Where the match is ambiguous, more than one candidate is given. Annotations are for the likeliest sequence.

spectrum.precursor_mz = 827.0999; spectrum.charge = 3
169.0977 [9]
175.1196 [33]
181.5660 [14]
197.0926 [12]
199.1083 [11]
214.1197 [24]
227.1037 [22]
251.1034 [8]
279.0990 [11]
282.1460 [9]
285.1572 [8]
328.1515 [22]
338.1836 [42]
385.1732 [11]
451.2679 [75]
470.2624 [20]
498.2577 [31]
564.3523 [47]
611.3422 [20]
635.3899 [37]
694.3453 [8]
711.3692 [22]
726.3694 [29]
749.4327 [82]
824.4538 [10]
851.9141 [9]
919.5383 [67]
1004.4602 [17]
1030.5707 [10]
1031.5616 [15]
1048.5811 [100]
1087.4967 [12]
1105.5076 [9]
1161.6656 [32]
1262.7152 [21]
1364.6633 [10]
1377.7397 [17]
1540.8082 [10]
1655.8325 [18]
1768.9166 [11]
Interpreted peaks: 175.1196 = y1 +R | 338.1836 = y2 +Y | 451.2679 = y3 +L | 564.3523 = y4 +I | 635.3899 = y5 +A | 749.4327 = y6 +N | 919.5383 = y7 +K(+42.01) | 1048.5811 = y8 +E | 1161.6656 = y9 +L | 1262.7152 = y10 +T | 1377.7397 = y11 +D | 1540.8082 = y12 +Y | 1655.8325 = y13 +D | 1768.9166 = y14 +I | 214.1197 = b2 +VN | 711.3692 = b7 | 824.4538 = b8 +I | 1030.5707 = y8-H2O | 1031.5616 = y8-NH3 | 197.0926 = b2-NH3 | 694.3453 = b7-NH3 | 199.1083 = internal PE-CO | 227.1037 = internal PE | 251.1034 = internal DY-CO | 279.0990 = internal DY | 285.1572 = internal K(+42.01)N | 328.1515 = internal PET | 385.1732 = internal PETG | 498.2577 = internal PETGI | 611.3422 = internal PETGII
Peptide: VNPETGIIDYDTLEK(+42.01)NAILYR
How sure: firm
Monoisotopic mass: 2478.2642 Da
Cleavages seen: 15 of 20

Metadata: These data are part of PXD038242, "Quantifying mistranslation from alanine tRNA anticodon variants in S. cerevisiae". Species of origin: Saccharomyces cerevisiae. Bead-beating lysis, reduction/alkylation, LysC digestion (or Sulfo-NHS acetylation plus trypsin for Lys variants), C18 stage-tip desalting; C18 nanoLC 95-min gradient, Orbitrap Eclipse data-dependent HCD MS/MS. Experimental condition: material: cells; medium: medium lacking leucine and uracil. Cleavage enzyme: trypsin. MS/MS on Orbitrap Eclipse, fragmentation by HCD.